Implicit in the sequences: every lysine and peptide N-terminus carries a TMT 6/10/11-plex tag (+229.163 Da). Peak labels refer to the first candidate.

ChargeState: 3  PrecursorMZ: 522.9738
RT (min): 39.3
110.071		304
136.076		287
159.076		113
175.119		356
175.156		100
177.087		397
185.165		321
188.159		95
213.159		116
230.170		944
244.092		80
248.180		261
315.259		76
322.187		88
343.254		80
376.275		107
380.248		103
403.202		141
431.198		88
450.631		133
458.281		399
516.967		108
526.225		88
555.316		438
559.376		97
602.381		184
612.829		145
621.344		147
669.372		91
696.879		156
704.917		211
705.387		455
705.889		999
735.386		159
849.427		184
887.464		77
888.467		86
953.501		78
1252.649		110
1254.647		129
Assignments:
m/z 175.119: y(1) +R
m/z 555.316: y(7)(2+)
m/z 612.829: y(8)(2+) +D
m/z 343.254: b(1) +I
m/z 458.281: b(2) +D
m/z 621.344: b(3) +Y
m/z 735.386: b(4) +N
m/z 849.427: b(5) +N
m/z 602.381: y(3)-17
m/z 315.259: a(1)
m/z 516.967: precursor-18(3+)
m/z 136.076: imm. Y
m/z 230.170: tag ion
Proposed peptide: IDYNNVSKR, probability 99%
Modified residues: only the fixed ones
Theoretical neutral mass: 1565.8931 Da
Matched intensity: 41%
From protein: Actin-related protein, putative (PF3D7_0719300, Q8IBQ9)
Neutral mass: 1565.900 Da
Order not fixed by the main ion series: V6-K8

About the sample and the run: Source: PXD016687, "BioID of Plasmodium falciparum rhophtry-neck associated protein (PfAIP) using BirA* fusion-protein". Organism(s): Plasmodium falciparum. Sample details: material: schizont-infected erythrocytes; genotype: PfAIP-2xFKBP-GFP with mCherry-FRB-BirA* ligase; extract: streptavidin enrichment of biotinylated proteins; method: TMT labelling, nanoLC-MS/MS Q Exactive Plus, positive DDA; mixed samples: rapalog-treated and untreated. Proteins were subjected to digestion with trypsin.